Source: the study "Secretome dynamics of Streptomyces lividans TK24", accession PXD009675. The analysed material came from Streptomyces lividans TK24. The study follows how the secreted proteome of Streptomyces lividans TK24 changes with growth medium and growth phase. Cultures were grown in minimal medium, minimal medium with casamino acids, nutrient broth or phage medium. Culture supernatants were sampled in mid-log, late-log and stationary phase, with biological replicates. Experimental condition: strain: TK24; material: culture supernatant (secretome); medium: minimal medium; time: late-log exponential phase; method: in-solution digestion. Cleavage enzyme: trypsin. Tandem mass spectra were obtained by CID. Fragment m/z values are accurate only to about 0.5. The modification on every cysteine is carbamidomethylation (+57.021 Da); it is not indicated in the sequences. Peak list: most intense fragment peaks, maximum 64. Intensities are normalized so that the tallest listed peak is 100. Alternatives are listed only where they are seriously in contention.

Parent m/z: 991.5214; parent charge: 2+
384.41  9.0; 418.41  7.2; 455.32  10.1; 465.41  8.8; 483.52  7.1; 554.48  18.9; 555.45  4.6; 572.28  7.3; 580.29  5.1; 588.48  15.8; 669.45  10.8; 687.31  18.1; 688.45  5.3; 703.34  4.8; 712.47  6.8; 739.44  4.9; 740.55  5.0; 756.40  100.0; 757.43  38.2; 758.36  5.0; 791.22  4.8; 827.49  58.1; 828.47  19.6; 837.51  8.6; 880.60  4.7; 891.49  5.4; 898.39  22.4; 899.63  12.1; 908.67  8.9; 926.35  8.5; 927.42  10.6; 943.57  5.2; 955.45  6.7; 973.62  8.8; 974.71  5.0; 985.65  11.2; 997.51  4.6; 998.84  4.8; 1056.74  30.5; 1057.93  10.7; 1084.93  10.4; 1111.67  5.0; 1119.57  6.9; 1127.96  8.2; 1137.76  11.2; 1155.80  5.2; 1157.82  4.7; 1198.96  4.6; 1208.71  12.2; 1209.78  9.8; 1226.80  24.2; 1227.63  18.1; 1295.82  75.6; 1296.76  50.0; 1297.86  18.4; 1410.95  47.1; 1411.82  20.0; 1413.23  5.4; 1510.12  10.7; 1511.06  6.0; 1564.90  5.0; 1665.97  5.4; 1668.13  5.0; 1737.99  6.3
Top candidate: ATAASAVDPAAASAAPAGLTAAR
Confidence: confident
Runners-up: none
Chemical formula: C83H140N26O30
Mass error: +2.7 ppm
Share of listed intensity explained: 82%
Bonds covered: 14 of 22
Protein: NlpC/P60 domain-containing protein (SLIV_14975, A0ABM5R148)
Taxon: Streptomyces lividans
Measured neutral mass: 1981.028 Da
Termini: one end was not made by the enzyme
Order taken from the database: A1-A4, P9-A10, P16-A17, G18-L19, A21-R23
Fragment assignments: 418.41 -> y4; 588.48 -> y6; 756.40 -> y8; 827.49 -> y9; 898.39 -> y10; 985.65 -> y11; 1056.74 -> y12; 1127.96 -> y13; 1295.82 -> y15; 1410.95 -> y16; 1510.12 -> y17; 791.22 -> y18(2+); 1668.13 -> y19; 572.28 -> b7; 687.31 -> b8; 926.35 -> b11; 997.51 -> b12; 1155.80 -> b14; 1226.80 -> b15; 1564.90 -> b19; 1665.97 -> b20; 739.44 -> y8-NH3; 880.60 -> y10-H2O; 384.41 -> b5-H2O; 455.32 -> b6-H2O; 554.48 -> b7-H2O; 669.45 -> b8-H2O; 837.51 -> b10-H2O; 908.67 -> b11-H2O; 1137.76 -> b14-H2O; 1208.71 -> b15-H2O; 555.45 -> b7-H2O+i; 688.45 -> b8+i; 757.43 -> y8+i; 828.47 -> y9+i; 1057.93 -> y12+i; 1209.78 -> b15-H2O+i; 1227.63 -> b15+i; 1296.76 -> y15+i; 1411.82 -> y16+i; 1511.06 -> y17+i